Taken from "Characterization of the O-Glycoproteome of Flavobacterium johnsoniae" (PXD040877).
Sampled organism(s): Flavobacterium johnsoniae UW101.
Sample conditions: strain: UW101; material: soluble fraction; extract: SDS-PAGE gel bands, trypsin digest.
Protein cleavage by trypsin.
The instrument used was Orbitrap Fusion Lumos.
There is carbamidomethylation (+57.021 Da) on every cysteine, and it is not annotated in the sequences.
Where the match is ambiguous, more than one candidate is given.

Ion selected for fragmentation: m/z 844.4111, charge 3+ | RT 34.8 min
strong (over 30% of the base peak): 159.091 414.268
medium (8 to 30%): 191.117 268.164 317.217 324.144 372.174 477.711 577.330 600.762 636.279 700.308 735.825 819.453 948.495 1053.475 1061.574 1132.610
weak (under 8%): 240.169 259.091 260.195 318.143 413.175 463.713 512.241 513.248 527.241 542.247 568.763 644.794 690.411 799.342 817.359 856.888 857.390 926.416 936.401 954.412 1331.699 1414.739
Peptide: AFWHSTSHVM(+15.99)AQALEELYPGIK [confident]
Precursor error: -7.9 ppm
Matched intensity: 92%
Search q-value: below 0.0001
Taxon: Flavobacterium johnsoniae
Measured neutral mass: 2530.211 Da
Residues whose order the peaks leave open: A1-H4, S5-S7, I21-K22
Marked peaks:
| m/z | ion |
|---|---|
| 159.091 | immonium W |
| 191.117 | a2 |
| 259.091 | internal EE |
| 260.195 | y2 |
| 268.164 | internal PGI |
| 317.217 | y3 |
| 318.143 | internal VM(+15.99)A |
| 324.144 | internal WH |
| 372.174 | internal LEE |
| 413.175 | internal HSTS |
| 414.268 | y4 |
| 477.711 | b8(2+) |
| 527.241 | b9(2+) |
| 542.247 | b4 |
| 577.330 | y5 |
| 600.762 | b10(2+) |
| 636.279 | b11(2+) |
| 690.411 | y6 |
| 700.308 | b12(2+) |
| 735.825 | b13(2+) |
| 799.342 | b7-H2O |
| 817.359 | b7 |
| 819.453 | y7 |
| 856.888 | b15(2+) |
| 857.390 | b15(2+)+i |
| 926.416 | a8 |
| 936.401 | b8-H2O |
| 948.495 | y8 |
| 954.412 | b8 |
| 1053.475 | b9 |
| 1061.574 | y9 |
| 1132.610 | y10 |
| 1331.699 | y12 |
| 1414.739 | y13-CH4SO |